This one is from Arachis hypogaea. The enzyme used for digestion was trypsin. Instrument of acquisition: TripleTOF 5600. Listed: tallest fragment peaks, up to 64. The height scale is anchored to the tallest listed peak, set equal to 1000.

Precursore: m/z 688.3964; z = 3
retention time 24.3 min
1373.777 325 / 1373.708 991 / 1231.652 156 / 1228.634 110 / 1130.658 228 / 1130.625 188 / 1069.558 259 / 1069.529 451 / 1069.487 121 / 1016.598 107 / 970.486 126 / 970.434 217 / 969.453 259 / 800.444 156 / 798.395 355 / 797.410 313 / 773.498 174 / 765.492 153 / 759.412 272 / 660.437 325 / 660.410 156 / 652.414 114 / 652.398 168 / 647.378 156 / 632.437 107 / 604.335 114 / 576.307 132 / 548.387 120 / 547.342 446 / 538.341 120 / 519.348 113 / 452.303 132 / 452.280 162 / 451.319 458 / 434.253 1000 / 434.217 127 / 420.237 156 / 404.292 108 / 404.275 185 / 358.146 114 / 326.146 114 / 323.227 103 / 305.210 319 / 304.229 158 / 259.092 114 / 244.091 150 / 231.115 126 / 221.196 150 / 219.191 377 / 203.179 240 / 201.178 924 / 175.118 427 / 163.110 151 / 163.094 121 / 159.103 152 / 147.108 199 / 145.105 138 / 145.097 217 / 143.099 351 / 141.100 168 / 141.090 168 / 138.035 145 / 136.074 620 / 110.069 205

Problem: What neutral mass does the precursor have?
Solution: From (m/z − 1.00728) × 3 we get 2062.167 Da.

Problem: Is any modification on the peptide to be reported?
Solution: Yes. Modification list: an iTRAQ 8-plex tag on the N-terminus and an iTRAQ 8-plex tag on K14.

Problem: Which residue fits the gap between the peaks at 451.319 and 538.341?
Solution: Measured gap 87.022 versus residue mass 87.032: a match to serine (S).

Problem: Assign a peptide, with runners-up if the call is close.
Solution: (itraq8)-ELIIGGENPALNSK(itraq8)
Confidence: 0.99

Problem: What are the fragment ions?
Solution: 434.253: b1, 451.319: y1, 547.342: b2, 1130.625: b8, 773.498: b4, 652.398: y3, 765.492: y4, 538.341: y2, 519.348: a2, 1016.598: b7, 632.437: a3

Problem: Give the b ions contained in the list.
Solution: b1, b2, b4, b7 and b8.

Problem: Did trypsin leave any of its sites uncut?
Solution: Zero.